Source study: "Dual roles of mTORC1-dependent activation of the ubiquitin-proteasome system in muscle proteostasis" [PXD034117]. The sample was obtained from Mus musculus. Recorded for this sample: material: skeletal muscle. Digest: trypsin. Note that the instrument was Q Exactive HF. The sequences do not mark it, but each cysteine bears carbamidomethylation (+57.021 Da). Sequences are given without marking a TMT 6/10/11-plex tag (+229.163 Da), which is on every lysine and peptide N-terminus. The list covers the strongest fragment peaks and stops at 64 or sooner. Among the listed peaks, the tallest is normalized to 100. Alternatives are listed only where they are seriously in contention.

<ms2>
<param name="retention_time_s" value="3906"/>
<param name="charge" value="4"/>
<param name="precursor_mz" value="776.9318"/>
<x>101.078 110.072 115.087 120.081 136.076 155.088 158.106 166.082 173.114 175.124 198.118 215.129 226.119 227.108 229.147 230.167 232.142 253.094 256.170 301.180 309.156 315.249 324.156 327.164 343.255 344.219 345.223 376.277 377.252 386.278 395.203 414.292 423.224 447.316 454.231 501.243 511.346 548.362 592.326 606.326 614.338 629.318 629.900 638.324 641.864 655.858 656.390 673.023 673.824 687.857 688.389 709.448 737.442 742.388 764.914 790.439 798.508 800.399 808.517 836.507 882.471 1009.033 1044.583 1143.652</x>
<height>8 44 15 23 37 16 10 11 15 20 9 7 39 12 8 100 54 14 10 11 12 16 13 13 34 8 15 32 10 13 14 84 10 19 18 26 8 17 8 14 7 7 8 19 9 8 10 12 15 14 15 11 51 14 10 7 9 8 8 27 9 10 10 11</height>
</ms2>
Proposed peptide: LAPPEVPQTYHDTALVVWKPGDGR, 0.90
Chemical formula: C137[13C]8H224N34[15N]2O39; Theoretical neutral mass: 3103.6860 Da; Error: +3.9 ppm; Explained intensity: 39%; Backbone bonds with an ion: 9 of 23; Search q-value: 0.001; From protein: Striated muscle-specific serine/threonine-protein kinase (Speg, Q62407); Protein positions: 2684-2707; Observed mass: 3103.698 Da
Ions assigned: Imm-H 110.072; Imm-Y 136.076; y2 232.142; internal-PPE 324.156; b1 343.255; b2 414.292; internal-PPEV 423.224; internal-EVPQ 454.231; y5 501.243; b3 511.346; a5 709.448; b5 737.442; a6 808.517; b6 836.507; y7 1044.583; y8 1143.652